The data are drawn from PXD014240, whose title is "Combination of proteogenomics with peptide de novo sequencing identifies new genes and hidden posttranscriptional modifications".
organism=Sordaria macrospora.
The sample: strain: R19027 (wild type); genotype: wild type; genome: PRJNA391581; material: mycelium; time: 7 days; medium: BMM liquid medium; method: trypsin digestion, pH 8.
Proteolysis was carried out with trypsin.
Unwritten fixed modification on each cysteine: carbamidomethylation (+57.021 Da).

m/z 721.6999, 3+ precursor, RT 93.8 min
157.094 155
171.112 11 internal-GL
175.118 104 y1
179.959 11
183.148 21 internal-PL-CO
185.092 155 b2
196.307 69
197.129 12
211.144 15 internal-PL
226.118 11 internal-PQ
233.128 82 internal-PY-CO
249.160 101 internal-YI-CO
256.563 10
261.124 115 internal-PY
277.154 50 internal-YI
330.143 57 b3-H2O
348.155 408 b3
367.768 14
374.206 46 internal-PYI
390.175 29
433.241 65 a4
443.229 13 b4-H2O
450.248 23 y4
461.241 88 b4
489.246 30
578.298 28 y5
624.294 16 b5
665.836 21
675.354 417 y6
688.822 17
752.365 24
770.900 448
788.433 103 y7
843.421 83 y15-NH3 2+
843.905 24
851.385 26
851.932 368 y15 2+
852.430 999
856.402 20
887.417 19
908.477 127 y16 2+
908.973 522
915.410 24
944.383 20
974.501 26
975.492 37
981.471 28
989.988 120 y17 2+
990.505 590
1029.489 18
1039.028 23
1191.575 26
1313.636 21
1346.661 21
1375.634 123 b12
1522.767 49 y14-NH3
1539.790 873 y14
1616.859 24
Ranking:
  SPYIYPLYGLGELPQGFAR, carrying a sodium ion in place of a proton (+21.982 Da) at an undetermined site (strong)
Source protein: Rab GDP dissociation inhibitor (SMACR_01701, A0A8S9A132)
Species: Sordaria macrospora
Precursor neutral mass: 2162.078 Da